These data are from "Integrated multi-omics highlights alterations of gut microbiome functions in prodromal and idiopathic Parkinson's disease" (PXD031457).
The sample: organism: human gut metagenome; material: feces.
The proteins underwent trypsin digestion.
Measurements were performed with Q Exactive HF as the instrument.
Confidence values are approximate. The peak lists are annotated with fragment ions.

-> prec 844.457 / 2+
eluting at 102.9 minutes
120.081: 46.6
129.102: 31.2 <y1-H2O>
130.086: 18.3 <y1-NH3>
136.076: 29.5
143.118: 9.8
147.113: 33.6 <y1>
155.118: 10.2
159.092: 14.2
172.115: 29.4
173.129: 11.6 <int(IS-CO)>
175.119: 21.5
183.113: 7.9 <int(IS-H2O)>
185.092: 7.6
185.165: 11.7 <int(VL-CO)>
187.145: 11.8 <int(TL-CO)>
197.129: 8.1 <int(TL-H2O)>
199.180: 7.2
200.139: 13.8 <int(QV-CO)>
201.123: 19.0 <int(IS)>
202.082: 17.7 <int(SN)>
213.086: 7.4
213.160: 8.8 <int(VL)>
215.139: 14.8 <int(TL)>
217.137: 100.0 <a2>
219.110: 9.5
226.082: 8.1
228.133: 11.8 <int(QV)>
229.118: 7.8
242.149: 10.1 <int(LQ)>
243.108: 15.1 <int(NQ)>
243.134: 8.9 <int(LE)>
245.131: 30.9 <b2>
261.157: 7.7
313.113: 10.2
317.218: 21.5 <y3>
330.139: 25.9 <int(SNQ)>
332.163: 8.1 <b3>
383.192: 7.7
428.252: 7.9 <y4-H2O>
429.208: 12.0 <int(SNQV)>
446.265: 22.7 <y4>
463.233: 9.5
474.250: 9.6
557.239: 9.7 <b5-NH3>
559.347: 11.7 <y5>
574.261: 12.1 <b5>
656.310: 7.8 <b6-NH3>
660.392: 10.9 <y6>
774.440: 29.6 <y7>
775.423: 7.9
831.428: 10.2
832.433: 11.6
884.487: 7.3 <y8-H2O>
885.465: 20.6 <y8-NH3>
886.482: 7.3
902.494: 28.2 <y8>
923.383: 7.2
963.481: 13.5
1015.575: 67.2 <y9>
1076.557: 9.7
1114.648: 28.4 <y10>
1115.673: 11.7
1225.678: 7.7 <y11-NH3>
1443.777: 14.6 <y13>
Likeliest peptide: MISNQVLQNTLEGLK
P(correct): 99%
PTMs: none | Elemental formula: C72H126N20O24S | Intensity explained: 69% | Cleavages seen: 11 of 14 | Observed mass: 1686.899 Da | Residues whose order the peaks leave open: M1-I2, N4-Q5, G13-L14